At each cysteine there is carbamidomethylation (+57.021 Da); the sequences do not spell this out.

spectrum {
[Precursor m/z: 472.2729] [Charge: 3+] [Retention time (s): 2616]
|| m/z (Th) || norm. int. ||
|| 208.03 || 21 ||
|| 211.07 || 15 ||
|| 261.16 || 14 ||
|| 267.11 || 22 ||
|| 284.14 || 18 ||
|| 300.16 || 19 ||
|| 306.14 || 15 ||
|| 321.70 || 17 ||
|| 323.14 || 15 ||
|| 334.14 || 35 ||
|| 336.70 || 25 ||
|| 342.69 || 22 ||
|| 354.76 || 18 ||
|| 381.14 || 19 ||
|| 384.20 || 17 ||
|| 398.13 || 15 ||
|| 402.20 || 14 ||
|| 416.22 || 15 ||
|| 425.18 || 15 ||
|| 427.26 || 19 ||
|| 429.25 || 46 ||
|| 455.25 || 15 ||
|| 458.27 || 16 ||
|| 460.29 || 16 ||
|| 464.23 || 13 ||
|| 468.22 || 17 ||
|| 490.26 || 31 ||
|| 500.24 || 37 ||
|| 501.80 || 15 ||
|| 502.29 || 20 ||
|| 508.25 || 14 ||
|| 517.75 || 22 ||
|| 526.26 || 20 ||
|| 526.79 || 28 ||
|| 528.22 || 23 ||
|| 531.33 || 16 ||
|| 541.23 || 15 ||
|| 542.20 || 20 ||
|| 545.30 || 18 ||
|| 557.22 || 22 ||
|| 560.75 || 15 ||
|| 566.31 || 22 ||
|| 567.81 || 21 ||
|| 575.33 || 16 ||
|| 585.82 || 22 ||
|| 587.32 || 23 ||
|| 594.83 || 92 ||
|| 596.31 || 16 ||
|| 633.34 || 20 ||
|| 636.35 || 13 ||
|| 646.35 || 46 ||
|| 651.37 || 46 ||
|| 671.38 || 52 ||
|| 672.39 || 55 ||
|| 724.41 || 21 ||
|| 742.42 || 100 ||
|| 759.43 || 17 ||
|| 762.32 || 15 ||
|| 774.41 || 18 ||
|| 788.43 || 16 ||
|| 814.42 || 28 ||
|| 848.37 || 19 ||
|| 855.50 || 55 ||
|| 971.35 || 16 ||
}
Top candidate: LIGEFIAKNPNAK - near certain
Modifications: none
Formula: C65H107N17O18
Precursor mass error: -0.8 ppm
Explained intensity: 33%
Cleavages seen: 8 of 12
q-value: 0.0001
Residues whose order the peaks leave open: K8-N9, P10-K13
Annotated peaks: 429.25 is y4; 671.38 is y6 +KN; 742.42 is y7 +A; 855.50 is y8 +I; 501.80 is y9++ +F; 566.31 is y10++ +E; 594.83 is y11++ +G; 651.37 is y12++ +I; 526.26 is y5-NH3; 585.82 is y11-H2O++; 334.14 is GEF internal; 460.29 is FIAK internal

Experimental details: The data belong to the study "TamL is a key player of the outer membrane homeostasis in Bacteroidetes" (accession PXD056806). The sample is from Flavobacterium johnsoniae. Outer membrane or OMV proteins digested by FASP with trypsin; nanoLC (C18 Aurora 25 cm, 60 min gradient) on timsTOF Pro with DDA-PASEF. The sample: medium: CYE medium. Proteolytic enzyme: trypsin. MS used: timsTOF Pro.